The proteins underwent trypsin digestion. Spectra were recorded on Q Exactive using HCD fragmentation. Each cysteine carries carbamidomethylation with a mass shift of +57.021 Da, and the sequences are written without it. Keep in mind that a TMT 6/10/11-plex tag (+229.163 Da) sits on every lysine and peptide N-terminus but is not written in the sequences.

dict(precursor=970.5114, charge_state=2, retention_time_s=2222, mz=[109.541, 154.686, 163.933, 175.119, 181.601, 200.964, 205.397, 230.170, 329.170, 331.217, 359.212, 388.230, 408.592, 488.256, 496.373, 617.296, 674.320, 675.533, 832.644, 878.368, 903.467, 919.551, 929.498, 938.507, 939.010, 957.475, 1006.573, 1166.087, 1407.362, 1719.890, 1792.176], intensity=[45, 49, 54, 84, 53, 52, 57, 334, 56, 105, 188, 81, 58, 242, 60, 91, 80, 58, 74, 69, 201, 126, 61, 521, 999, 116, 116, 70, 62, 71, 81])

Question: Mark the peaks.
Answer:
  175.119 y1 +R
  388.230 y4 +GGV
  919.551 y9
  1006.573 y10 +S
  359.212 b1 +E
  488.256 b2 +E
  617.296 b3 +E
  674.320 b4 +G
  957.475 b7-CH4SO
  331.217 a1
  938.507 precursor-CH4SO^2
  230.170 tag ion
  939.010 precursor-CH4SO^2 isotope

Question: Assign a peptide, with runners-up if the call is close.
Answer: EEEGM[Oxidation]LSPILAHGGVR, 0.99

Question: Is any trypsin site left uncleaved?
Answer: It has none.